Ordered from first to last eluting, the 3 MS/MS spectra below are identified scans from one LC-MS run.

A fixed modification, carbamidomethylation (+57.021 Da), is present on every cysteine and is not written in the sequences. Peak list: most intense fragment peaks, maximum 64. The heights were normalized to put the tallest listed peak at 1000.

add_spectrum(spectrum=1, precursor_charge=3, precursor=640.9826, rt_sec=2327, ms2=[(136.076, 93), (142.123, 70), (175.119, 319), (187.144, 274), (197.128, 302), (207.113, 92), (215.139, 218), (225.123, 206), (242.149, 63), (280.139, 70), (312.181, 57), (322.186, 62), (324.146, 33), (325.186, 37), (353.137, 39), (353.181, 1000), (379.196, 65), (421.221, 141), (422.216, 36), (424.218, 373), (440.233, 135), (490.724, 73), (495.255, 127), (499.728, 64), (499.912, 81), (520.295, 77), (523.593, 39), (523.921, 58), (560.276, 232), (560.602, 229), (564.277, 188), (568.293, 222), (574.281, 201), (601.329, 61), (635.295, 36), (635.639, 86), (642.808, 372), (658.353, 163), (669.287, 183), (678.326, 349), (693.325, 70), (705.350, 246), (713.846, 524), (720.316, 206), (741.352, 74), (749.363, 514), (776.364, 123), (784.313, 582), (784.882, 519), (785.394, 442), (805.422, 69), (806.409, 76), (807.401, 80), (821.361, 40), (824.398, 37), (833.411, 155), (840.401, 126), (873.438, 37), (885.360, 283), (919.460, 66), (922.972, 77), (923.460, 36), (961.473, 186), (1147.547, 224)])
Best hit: [-17.0265]-QLQAAAAHWQQHQQHR
Assignment confidence: high
Ions assigned:
m/z 175.119: y1
m/z 197.128: a2
m/z 207.113: b2-H2O
m/z 225.123: b2
m/z 242.149: int. LQ
m/z 280.139: int. AAH
m/z 312.181: y2
m/z 324.146: int. HW
m/z 325.186: a3
m/z 353.181: b3
m/z 424.218: b4
m/z 440.233: y3
m/z 495.255: b5
m/z 523.593: y13³⁺
m/z 568.293: y4
m/z 574.281: y8²⁺
m/z 642.808: y9²⁺
m/z 678.326: y10²⁺
m/z 705.350: y5
m/z 713.846: y11²⁺
m/z 741.352: b13²⁺
m/z 749.363: y12²⁺
m/z 776.364: y13-NH3²⁺
m/z 784.882: y13²⁺
m/z 833.411: y6
m/z 840.401: y14-NH3²⁺
m/z 961.473: y7
m/z 1147.547: y8

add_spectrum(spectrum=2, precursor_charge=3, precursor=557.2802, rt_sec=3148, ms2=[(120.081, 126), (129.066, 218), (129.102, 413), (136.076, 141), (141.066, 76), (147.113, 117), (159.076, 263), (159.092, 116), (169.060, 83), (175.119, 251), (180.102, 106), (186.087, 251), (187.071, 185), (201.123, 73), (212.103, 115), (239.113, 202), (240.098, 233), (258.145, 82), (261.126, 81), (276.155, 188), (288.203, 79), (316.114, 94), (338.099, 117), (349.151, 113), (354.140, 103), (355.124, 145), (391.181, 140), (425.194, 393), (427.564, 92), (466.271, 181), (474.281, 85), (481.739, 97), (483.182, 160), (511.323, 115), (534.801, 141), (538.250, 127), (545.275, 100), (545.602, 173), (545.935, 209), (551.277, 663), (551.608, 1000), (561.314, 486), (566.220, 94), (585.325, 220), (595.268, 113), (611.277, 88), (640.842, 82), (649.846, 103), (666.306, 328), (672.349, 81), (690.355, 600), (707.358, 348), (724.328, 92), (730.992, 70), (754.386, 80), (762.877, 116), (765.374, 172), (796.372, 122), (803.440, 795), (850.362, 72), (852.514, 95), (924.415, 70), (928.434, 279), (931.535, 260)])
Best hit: QQDETHKLESWLR
Assignment confidence: high
Ions assigned:
m/z 159.092: imm W
m/z 175.119: y1
m/z 239.113: b2-H2O
m/z 240.098: b2-NH3
m/z 288.203: y2
m/z 354.140: b3-H2O
m/z 355.124: b3-NH3
m/z 425.194: b7-H2O²⁺
m/z 466.271: y7²⁺
m/z 474.281: y3
m/z 481.739: b8-H2O²⁺
m/z 483.182: b4-H2O
m/z 534.801: y8²⁺
m/z 551.277: parent-H2O³⁺
m/z 551.608: parent-NH3³⁺
m/z 561.314: y4
m/z 585.325: y9²⁺
m/z 640.842: y10-H2O²⁺
m/z 649.846: y10²⁺
m/z 672.349: y5-H2O
m/z 690.355: y5
m/z 707.358: y11²⁺
m/z 762.877: y12-NH3²⁺
m/z 803.440: y6
m/z 850.362: b7-NH3
m/z 931.535: y7

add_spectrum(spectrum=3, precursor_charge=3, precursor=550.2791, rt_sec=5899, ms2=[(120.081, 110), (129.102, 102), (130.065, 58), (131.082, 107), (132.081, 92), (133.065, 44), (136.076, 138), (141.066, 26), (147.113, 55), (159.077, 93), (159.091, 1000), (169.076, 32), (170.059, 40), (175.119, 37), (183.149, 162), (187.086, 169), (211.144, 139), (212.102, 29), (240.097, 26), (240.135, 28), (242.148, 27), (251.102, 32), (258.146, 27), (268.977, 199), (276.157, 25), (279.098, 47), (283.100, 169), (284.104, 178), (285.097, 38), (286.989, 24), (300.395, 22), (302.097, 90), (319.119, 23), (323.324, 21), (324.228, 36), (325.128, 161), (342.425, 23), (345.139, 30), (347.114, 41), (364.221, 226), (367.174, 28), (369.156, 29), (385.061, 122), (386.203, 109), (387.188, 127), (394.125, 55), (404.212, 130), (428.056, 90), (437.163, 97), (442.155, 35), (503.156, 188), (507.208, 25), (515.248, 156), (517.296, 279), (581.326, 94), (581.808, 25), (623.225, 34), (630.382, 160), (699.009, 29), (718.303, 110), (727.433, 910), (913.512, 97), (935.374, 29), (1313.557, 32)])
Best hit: GTADDYLWPLIQEK
Assignment confidence: high
Ions assigned:
m/z 129.102: y1-H2O
m/z 131.082: a2
m/z 136.076: imm Y
m/z 141.066: b2-H2O
m/z 147.113: y1
m/z 159.077: b2
m/z 159.091: imm W
m/z 183.149: int. PL-CO
m/z 211.144: int. PL
m/z 212.102: b3-H2O
m/z 242.148: int. IQ
m/z 251.102: int. DY-CO
m/z 258.146: y2-H2O
m/z 276.157: y2
m/z 279.098: int. DY
m/z 302.097: int. ADD
m/z 324.228: int. PLI
m/z 345.139: b4
m/z 364.221: y6²⁺
m/z 386.203: y3-H2O
m/z 387.188: y3-NH3
m/z 394.125: int. DDY
m/z 404.212: y3
m/z 442.155: b5-H2O
m/z 507.208: int. DDYL
m/z 517.296: y4
m/z 581.326: int. PLIQE
m/z 623.225: b6
m/z 630.382: y5
m/z 718.303: b7-H2O
m/z 727.433: y6
m/z 913.512: y7

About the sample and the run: The sample is from Homo sapiens. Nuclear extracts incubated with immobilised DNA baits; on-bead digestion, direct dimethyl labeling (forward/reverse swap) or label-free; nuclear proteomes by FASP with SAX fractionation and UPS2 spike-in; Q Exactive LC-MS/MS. Sample details: method: label-free. Digested with trypsin. Fragmentation mode: HCD.